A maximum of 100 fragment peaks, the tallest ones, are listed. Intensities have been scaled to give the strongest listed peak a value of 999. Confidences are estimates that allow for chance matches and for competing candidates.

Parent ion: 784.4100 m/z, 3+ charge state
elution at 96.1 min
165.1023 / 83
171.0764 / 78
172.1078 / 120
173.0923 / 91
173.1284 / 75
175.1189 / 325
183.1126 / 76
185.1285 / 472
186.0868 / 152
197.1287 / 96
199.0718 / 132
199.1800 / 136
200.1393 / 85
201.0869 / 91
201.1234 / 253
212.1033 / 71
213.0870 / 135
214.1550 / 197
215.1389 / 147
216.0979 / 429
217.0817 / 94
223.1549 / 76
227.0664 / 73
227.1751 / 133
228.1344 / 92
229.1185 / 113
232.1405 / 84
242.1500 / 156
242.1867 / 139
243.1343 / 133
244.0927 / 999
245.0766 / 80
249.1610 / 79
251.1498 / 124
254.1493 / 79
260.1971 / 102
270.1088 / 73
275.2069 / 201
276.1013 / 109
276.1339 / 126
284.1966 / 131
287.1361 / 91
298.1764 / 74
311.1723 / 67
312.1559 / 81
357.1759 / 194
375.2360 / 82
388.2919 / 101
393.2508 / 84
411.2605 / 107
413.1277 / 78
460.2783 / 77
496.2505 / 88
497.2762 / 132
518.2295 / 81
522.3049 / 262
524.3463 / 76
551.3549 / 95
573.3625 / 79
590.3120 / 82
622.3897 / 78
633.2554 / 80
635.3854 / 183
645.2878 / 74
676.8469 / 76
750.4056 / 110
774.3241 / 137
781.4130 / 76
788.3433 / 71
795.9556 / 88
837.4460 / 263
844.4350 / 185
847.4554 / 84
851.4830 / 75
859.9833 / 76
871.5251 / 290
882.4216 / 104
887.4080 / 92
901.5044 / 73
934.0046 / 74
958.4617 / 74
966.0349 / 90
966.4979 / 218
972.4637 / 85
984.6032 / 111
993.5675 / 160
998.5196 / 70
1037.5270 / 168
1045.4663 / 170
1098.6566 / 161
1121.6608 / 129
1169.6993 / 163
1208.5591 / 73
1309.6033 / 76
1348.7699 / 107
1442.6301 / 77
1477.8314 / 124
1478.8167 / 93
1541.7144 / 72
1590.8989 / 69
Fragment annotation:
ion	m/z
y2 +KK	275.2069
y3 +L	388.2919
y4 +Y	551.3549
y5 +A	622.3897
y8 +EEL	993.5675
y8++	497.2762
y9 +K	1121.6608
y11 +NL	1348.7699
y12 +E	1477.8314
y13 +I	1590.8989
y13++	795.9556
y14++ +Q	859.9833
b2 +[Carbamidomethyl]-AD	244.0927
b3 +L	357.1759
b5 +EM[Oxidation]	633.2554
y14-NH3++	851.4830
a2	216.0979
int. LEM[Oxidation]Q	518.2295
Matches:
* [Carbamidomethyl]-ADLEM[Oxidation]QIENLKEELAYLKK (confidence 0.70)

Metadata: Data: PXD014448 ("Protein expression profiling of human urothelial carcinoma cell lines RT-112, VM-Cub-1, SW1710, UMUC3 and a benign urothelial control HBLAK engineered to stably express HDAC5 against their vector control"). Taxonomy: Homo sapiens. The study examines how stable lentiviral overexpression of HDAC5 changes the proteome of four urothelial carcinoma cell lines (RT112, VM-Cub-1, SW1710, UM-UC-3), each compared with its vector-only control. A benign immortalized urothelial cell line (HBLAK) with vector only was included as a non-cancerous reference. Sample conditions: strain: HBLAK; material: cultured cells; genotype: empty vector control; health: benign urothelial; medium: CnT-Prime epithelial culture medium. The protease here was trypsin. Which instrument and fragmentation? Q Exactive and HCD.